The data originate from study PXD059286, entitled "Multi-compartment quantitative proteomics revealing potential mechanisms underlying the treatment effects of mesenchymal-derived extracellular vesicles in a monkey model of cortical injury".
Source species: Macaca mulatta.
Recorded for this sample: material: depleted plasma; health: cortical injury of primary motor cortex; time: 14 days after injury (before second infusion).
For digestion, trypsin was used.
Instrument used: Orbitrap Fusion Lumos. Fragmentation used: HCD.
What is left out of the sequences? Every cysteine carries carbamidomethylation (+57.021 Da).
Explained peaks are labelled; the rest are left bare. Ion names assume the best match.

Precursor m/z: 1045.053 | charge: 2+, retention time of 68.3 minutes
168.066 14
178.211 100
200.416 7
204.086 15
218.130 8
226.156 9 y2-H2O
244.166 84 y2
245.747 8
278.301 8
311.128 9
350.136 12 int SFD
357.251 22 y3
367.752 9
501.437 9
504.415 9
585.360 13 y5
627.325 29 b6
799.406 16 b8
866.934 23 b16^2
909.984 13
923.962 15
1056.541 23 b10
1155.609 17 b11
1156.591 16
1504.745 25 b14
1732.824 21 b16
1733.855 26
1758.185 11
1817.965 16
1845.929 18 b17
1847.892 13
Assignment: AVNRADTAKEVSFDVELPK
Chance of being right: 90%
Calculated mass: 2088.0851 Da
Source protein: Inter-alpha-trypsin inhibitor heavy chain H3 (ITIH3, F7GAT4)
Location: 67-85
Measured neutral mass: 2088.091 Da